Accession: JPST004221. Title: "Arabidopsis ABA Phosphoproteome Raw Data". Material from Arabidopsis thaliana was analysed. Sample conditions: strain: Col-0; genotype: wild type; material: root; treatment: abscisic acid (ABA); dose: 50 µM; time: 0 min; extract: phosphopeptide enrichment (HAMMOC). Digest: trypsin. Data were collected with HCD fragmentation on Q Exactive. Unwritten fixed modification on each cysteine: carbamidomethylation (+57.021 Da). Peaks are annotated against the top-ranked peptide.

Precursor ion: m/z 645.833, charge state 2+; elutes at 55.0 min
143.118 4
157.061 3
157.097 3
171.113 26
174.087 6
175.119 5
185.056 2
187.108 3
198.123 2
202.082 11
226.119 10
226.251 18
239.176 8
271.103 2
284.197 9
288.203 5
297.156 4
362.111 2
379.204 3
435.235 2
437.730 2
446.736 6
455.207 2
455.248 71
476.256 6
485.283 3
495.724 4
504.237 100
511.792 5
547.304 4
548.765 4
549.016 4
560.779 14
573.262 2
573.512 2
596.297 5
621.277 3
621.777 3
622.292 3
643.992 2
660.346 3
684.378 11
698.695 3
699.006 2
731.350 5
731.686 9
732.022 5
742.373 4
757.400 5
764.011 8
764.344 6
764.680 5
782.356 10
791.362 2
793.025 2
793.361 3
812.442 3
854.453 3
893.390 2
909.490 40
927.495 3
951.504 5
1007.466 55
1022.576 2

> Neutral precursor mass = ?
In daltons, 1289.651, from (m/z − 1.00728) × 2.

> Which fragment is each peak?
143.118 = a2, 171.113 = b2, 175.119 = y1, 198.123 = int. PQ-CO, 226.119 = int. PQ, 284.197 = b3, 288.203 = y2, 297.156 = int. PQA, 455.248 = y8-H3PO4^2, 485.283 = y4-H3PO4, 495.724 = y8-NH3^2, 504.237 = y8^2, 511.792 = y9-H3PO4^2, 547.304 = y10-H3PO4^2, 560.779 = y9^2, 596.297 = y10^2, 684.378 = y6-H3PO4, 764.344 = y6-H2O, 782.356 = y6, 812.442 = y7-H3PO4, 893.390 = y7-NH3, 909.490 = y8-H3PO4, 1007.466 = y8, 1022.576 = y9-H3PO4

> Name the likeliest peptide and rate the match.
VAIPQAQQS(ph)LR (99%)

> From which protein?
Sphingoid long-chain bases kinase 1 (LCBK1, Q9LRB0), residues 14 to 24 (not unique: other genes encoding it, 2).

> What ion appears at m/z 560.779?
Peak at m/z 560.779, assigned y9^2: the last 9 residues (IPQAQQSLR), charge 2+.

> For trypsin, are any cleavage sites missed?
No missed sites.

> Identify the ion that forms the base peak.
Ion: y8^2. m/z: 504.237. Corresponds to the last 8 residues (PQAQQSLR), charge 2+.